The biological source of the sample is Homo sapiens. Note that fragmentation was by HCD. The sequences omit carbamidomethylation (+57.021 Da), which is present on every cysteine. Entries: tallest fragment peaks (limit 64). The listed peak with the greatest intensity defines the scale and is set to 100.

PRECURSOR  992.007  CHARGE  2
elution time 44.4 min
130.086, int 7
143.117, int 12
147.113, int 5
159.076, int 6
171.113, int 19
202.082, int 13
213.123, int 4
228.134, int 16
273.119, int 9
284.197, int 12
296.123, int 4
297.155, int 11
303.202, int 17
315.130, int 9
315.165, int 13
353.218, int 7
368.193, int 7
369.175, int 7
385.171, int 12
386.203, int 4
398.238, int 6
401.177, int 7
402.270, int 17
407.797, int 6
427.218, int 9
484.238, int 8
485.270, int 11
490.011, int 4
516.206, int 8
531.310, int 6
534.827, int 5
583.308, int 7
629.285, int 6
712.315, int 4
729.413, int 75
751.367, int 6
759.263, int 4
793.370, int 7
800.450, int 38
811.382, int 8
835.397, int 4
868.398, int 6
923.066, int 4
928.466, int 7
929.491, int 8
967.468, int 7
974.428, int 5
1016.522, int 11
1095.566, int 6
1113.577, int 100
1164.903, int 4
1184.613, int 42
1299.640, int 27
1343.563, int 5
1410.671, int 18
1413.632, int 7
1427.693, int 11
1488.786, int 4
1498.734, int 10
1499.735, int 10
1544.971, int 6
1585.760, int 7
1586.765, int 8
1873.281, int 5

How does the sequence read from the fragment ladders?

The precursor at m/z 992.007 with charge 2+ has a neutral mass of 1981.999 Da.

y fragments, read from the C-terminus, starting with one water and one proton (19.018):
y1 147.113: +128.095 = K
y(n) 303.202: +156.089 = a gap that may be R, or G + V (this step gives no order)
y(n) 402.270: +99.068 = V
y(n) 531.310: +129.040 = E
y(n) 729.413: +198.103 = a gap that may be P + T (this step gives no order)
y(n) 800.450: +71.037 = A
y(n) 929.491: +129.041 = E
y(n) 1016.522: +87.031 = S
y(n) 1113.577: +97.055 = P
y(n) 1184.613: +71.036 = A
y(n) 1299.640: +115.027 = D
y(n) 1427.693: +128.053 = Q
y(n) 1498.734: +71.041 = A
y(n) 1585.760: +87.026 = S
From the end of the y ladder to the whole peptide (MH+): 397.25 = a stretch that the mass alone does not identify

Start at 1.007 (a proton) and follow the b series from the N-terminus:
b2 171.113: +170.106 = a gap that may be A + V, or G + L/I (this step gives no order)
b3 284.197: +113.084 = L/I
b4 398.238: +114.041 = N
b5 485.270: +87.032 = S

So far the sequence reads {170.106}LNSAQDAPSEA{198.103}EV{156.089}K, with masses in place of the unread parts. Any L could be I.

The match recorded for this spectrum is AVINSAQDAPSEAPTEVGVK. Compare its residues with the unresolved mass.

170.106 Da is AV, whose residues add up to 170.106.
198.103 Da is PT, whose residues add up to 198.100.
156.089 Da is GV, whose residues add up to 156.090.
Whole peptide: calculated 1981.996 Da, measured 1981.999.

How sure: firm
Fragment annotation: y1 147.113 | y3 303.202 | y4 402.270 | y5 531.310 | y7 729.413 | y8 800.450 | y9 929.491 | y10 1016.522 | y11 1113.577 | y12 1184.613 | y13 1299.640 | y14 1427.693 | y15 1498.734 | y16 1585.760 | b2 171.113 | b3 284.197 | b4 398.238 | b5 485.270 | y1-NH3 130.086 | y11-H2O 1095.566 | y14-NH3 1410.671 | a2 143.117 | SA internal 159.076 | NS internal 202.082 | IN internal 228.134 | NSA internal 273.119 | INS-H2O internal 297.155 | AQD internal 315.130 | INS internal 315.165 | APSE internal 385.171 | INSA internal 386.203 | NSAQ internal 401.177 | PTEV internal 427.218 | PTEVG internal 484.238 | PTEVGV internal 583.308 | y15 M+1 1499.735 | y16 M+1 1586.765